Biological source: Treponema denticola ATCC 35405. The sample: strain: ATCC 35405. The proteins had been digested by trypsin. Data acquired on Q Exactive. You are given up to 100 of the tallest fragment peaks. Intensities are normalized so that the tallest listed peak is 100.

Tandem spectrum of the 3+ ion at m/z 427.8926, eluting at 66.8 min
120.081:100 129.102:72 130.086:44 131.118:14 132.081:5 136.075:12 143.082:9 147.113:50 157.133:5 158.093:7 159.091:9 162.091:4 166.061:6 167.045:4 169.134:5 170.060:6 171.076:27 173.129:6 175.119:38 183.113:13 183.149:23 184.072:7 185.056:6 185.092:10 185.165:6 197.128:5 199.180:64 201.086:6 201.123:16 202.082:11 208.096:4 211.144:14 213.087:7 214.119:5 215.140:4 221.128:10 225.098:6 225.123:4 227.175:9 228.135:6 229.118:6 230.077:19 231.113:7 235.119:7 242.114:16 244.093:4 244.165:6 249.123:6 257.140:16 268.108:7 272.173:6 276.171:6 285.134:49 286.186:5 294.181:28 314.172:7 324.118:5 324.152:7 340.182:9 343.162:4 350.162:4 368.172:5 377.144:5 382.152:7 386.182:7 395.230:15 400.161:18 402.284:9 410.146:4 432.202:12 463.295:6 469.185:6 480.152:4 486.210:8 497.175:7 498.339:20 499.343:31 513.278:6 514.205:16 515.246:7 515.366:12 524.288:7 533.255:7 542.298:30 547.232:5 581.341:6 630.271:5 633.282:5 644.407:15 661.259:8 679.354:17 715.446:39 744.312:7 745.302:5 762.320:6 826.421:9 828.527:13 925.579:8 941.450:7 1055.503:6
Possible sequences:
1) IINDFHFTFK (almost certain)
Monoisotopic mass: 1280.6554 Da | Error: +0.5 ppm | Explained intensity: 43% | Backbone bonds with an ion: 8 of 9 | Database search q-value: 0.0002 | From protein: Aminopeptidase (TDE_2337, Q73K83) | Protein's organism: Treponema denticola | Observed mass: 1280.656 Da | Order taken from the database: none
Peak assignments: 120.081 [immonium F], 129.102 [y1-18], 130.086 [y1-17], 147.113 [y1], 199.180 [a2], 227.175 [b2], 276.171 [y2-18], 294.181 [y2], 340.182 [y5^2+], 343.162 [IND internal], 368.172 [HFT-18 internal], 377.144 [NDF internal], 386.182 [HFT internal], 395.230 [y3], 400.161 [DFH internal], 432.202 [FHF internal], 514.205 [NDFH internal], 524.288 [y4-18], 533.255 [FHFT internal], 542.298 [y4], 547.232 [DFHF internal], 679.354 [y5], 826.421 [y6], 941.450 [y7], 1055.503 [y8]